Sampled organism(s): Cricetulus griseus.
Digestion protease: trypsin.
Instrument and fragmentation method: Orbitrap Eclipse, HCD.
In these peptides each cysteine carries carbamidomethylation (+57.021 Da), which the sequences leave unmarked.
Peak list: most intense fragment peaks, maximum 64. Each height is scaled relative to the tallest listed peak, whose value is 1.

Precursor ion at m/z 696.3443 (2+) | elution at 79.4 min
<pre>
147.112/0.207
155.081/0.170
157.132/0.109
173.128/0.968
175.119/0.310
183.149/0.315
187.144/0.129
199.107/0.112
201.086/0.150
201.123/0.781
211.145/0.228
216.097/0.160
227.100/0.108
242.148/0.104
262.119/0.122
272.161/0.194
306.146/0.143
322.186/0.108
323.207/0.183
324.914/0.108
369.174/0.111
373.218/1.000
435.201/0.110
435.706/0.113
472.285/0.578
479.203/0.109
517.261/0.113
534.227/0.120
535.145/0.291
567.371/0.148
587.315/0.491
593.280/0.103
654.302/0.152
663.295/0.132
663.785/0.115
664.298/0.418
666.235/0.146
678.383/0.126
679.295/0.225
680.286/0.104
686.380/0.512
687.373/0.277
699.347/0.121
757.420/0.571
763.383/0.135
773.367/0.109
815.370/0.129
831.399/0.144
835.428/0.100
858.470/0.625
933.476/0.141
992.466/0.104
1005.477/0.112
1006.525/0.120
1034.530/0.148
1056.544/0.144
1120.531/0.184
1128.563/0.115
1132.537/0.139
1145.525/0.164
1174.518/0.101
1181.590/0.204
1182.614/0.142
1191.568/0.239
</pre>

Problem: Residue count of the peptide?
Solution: The peptide is 13 residues long.

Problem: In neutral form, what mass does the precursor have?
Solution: Neutral mass: 1390.674 Da; formula: (m/z − 1.00728) × 2.

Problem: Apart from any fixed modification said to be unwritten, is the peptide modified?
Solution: Yes - oxidation on M5.

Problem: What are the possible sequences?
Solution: SLADM(+15.99)TAVDVPTR, firm, 99%

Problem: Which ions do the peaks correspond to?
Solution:
- 373.218: y3
- 173.128: a2
- 201.123: b2
- 858.470: y8
- 472.285: y4
- 757.420: y7
- 686.380: y6
- 587.315: y5
- 175.119: y1
- 1191.568: y11
- 272.161: b3
- 1120.531: y10
- 534.227: b5
- 199.107: internal-PT
- 369.174: b4-H2O

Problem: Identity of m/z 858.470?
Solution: The peak at m/z 858.470 comes from y8, that is, the last 8 residues (TAVDVPTR), charge 1+.

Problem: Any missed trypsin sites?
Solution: No missed sites.

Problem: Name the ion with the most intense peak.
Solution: The peak at m/z 373.218 is the ion y3, which here means the last 3 residues (PTR), charge 1+.